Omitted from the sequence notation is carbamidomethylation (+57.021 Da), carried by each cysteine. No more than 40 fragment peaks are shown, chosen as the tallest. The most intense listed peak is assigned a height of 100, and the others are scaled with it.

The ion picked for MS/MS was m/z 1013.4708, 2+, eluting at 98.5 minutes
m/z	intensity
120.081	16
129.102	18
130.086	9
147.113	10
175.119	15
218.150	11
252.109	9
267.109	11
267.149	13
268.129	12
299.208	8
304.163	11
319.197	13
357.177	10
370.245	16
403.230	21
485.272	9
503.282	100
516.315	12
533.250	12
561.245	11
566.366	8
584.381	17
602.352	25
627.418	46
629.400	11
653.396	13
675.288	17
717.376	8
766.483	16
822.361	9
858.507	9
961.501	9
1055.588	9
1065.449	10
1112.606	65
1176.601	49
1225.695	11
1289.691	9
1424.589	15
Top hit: FFEHQ[Deamidated]FPDM[Oxidation]LDVPSTAK, probability 70%; or FFEHQFPDM[Oxidation]LDVPSTAK via the M+1 peak, probability 10%
Explained peaks for the leading candidate: imm F 120.081, y1-18 129.102, y1-17 130.086, y1 147.113, y2 218.150, a2 267.149, y3 319.197, int(PSTA) 357.177, y5-18 485.272, y5 503.282, a4 533.250, b4 561.245, y6 602.352, y7 717.376, b11 1424.589

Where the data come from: The protease here was trypsin. Note that the data were acquired on Q Exactive with HCD fragmentation.